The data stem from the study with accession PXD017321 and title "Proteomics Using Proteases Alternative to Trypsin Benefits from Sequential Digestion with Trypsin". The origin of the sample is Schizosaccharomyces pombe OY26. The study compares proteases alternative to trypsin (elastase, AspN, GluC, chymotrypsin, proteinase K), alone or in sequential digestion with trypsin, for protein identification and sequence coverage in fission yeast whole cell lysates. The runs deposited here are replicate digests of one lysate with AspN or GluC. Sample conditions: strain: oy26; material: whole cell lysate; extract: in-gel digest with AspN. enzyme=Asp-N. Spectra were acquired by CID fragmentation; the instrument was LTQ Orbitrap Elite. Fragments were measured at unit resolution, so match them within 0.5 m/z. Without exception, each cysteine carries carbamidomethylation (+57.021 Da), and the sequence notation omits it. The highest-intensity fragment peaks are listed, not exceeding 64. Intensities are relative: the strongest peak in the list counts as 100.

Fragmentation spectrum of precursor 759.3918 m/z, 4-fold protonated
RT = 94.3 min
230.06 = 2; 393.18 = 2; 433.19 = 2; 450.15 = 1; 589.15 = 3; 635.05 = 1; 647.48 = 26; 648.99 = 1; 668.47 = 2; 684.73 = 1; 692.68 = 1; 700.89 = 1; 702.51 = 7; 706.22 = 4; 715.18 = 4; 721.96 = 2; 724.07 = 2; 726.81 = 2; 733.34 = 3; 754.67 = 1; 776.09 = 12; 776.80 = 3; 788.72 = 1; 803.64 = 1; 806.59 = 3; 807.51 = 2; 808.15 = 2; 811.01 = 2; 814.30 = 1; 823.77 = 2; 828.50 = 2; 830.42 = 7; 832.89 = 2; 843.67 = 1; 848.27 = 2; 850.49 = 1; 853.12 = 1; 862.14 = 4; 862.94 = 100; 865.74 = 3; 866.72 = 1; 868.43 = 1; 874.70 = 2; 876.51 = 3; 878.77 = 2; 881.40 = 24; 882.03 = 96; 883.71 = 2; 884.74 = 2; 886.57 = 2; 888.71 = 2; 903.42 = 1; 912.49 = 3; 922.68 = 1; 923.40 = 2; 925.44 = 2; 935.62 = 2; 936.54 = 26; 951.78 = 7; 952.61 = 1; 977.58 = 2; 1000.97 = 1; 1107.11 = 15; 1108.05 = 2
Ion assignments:
589.15 → y(9)++
951.78 → y(17)++
776.09 → y(21)+++
830.42 → y(22)+++ +Y
862.94 → y(23)+++ +P
881.40 → y(24)+++ or b(24)-H2O+++
Best hit: DNYGPYLPNVGPKISGADRVLRYNNIE
Confidence: 0.99
Intensity explained: 36%; Organism: Schizosaccharomyces pombe; Precursor neutral mass: 3033.538 Da; Order not fixed by the main ion series: D1-G4, L7-V10, G11-D18, R19-E27